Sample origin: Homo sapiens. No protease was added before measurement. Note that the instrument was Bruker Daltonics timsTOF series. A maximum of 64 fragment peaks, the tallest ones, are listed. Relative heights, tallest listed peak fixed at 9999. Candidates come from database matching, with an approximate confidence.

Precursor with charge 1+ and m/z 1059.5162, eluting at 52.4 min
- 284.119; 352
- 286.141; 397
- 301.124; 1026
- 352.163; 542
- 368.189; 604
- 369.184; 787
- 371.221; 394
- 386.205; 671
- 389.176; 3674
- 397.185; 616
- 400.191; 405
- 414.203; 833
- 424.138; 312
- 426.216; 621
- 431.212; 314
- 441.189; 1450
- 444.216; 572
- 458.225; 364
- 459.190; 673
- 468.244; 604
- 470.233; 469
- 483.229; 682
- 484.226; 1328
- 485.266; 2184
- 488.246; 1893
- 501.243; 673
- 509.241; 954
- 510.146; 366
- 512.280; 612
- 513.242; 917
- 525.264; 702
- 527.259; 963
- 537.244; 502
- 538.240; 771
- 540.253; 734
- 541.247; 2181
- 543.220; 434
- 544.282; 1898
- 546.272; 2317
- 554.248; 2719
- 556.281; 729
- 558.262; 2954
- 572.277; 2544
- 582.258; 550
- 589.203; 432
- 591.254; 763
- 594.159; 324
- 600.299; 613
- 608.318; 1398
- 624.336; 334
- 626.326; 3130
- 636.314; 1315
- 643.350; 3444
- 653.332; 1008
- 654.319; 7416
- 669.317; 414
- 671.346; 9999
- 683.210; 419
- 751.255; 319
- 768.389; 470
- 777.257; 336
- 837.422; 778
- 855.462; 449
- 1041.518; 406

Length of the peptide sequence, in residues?
9 residues in total.

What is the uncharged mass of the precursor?
The value is 1058.509 Da, the product of (m/z − 1.00728) and 1.

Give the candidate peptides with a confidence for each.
{"WNISAVPSW": "99%"}

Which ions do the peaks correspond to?
- b6, 671.346
- b6-NH3, 654.319
- y3, 389.176
- a6, 643.350
- b5-H2O, 554.248
- b5, 572.277
- a5, 544.282
- y4, 488.246
- b4-NH3, 484.226
- b2, 301.124
- b6-H2O, 653.332
- b3, 414.203
- b8-H2O, 837.422
- b4-H2O, 483.229
- b4, 501.243
- a3, 386.205
- b7, 768.389
- y4-H2O, 470.233
- p-H2O, 1041.518
- int. ISAV, 371.221

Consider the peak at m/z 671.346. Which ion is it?
For m/z 671.346, the assignment is b6: the first 6 residues (WNISAV), charge 1+.

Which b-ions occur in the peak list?
b2, b3, b4, b5, b6 and b7.

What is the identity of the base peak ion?
The peak at m/z 671.346 comes from b6, that is, the first 6 residues (WNISAV), charge 1+.

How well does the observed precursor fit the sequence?
Calculated m/z 1059.5258 implies an error of -9.1 ppm.